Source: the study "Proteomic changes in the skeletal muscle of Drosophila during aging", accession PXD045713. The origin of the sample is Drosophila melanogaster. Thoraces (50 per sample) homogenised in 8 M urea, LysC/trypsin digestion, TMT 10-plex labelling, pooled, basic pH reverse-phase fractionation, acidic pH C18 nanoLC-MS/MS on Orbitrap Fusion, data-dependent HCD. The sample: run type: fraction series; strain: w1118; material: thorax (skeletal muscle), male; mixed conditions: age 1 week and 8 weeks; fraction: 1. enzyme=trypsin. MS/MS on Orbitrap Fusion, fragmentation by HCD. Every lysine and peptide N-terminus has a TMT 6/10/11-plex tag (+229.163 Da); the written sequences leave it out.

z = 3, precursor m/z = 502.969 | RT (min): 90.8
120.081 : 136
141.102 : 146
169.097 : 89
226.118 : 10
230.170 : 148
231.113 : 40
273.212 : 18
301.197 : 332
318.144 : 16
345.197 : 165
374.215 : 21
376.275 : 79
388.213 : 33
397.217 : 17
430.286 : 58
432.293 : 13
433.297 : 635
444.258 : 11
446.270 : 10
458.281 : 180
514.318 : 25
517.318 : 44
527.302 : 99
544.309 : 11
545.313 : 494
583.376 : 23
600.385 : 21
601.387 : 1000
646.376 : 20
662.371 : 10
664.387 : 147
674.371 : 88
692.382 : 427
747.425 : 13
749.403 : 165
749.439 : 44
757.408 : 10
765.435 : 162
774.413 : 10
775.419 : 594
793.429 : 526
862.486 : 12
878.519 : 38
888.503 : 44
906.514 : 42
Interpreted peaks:
immonium F 120.081
PA-CO internal 141.102
PA internal 169.097
PAG internal 226.118
intact tag 230.170
y4(2+) 301.197
b1 345.197
y1 376.275
a2 430.286
y2 433.297
b2 458.281
a3 517.318
b3-H2O 527.302
b3 545.313
y4-H2O 583.376
y4 601.387
a4 664.387
b4-H2O 674.371
b4 692.382
a5 765.435
b5-H2O 775.419
b5 793.429
a6 878.519
b6-H2O 888.503
b6 906.514
Assignment: DLSFTIPAGK
Certainty: high
PTMs: only the fixed ones | Share of listed intensity explained: 92% | Bond coverage: 8 of 9 | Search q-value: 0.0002